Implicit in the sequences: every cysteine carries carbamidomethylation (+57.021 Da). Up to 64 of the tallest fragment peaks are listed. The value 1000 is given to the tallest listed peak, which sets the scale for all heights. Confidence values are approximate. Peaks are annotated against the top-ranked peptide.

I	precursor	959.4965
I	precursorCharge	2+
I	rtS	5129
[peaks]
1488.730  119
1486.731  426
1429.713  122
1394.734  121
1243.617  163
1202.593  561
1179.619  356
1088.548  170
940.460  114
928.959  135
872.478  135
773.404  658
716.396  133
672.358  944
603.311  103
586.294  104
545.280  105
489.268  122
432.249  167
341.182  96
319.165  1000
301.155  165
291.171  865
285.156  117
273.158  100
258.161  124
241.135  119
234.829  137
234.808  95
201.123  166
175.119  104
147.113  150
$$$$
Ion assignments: b2 = 319.165; y6 = 672.358; a2 = 291.171; y7 = 773.404; y11 = 1202.593; y14 = 1486.731; y10 = 1088.548; b3 = 432.249; int. VT = 201.123; b2-H2O = 301.155; y1 = 147.113; y8 = 872.478; b6 = 716.396; y13 = 1429.713; b4 = 489.268; int. IGN = 285.156; b5-NH3 = 586.294; b5 = 603.311
Peptide: (ac)-LYIGNLNESVTPADLEK
Conf.: 0.80
Precursor neutral mass: 1916.978 Da

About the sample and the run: Organisms in this study: Homo sapiens and Mus musculus. Sample details: strain: hiPSC-derived induced neurons; material: induced neurons; time: 3 weeks; extract: postsynaptic density fraction. Digestion of the proteins employed trypsin. Instrument: Q Exactive (fragmentation by HCD).